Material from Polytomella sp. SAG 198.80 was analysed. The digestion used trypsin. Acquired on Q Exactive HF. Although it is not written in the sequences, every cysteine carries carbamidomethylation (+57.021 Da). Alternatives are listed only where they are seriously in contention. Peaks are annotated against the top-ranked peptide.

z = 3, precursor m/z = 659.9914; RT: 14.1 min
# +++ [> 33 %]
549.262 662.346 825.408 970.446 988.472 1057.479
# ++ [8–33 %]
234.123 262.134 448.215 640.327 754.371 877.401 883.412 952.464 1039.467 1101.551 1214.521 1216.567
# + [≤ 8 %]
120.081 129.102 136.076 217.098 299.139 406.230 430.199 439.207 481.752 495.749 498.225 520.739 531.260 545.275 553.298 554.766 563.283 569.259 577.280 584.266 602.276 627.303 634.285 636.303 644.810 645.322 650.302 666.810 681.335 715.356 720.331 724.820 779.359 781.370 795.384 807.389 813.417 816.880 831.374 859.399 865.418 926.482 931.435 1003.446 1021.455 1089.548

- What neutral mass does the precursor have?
  1976.952 Da. Working: subtract the proton mass 1.00728 from the m/z, then multiply by 3.

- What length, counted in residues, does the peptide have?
  Residue count: 16.

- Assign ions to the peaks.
  y4 (448.22) | y5 +T (549.26) | y6 +I (662.35) | y7 +Y (825.41) | y8 +Y (988.47) | y9 +I (1101.55) | b5 (634.29) | b7 +KD (877.40) | b7(2+) (439.21) | b8(2+) +I (495.75) | b9(2+) +Y (577.28) | b11(2+) +YI (715.36) | y4-18 (430.20) | y6-17 (645.32) | b7-18 (859.40) | b9-64 (1089.55) | b10-17(2+) (650.30) | immonium Y (136.08)

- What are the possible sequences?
  M(ox)KETQKDIYYITGESR
How sure: high, 99%
Another precursor seems to contribute: NFSSENSFGTTK [z=2] - y4 (406.23) | y5 (553.30) | y6 (640.33) | y7 (754.37) | y8 (883.41) | y9 (970.45) | y10 (1057.48)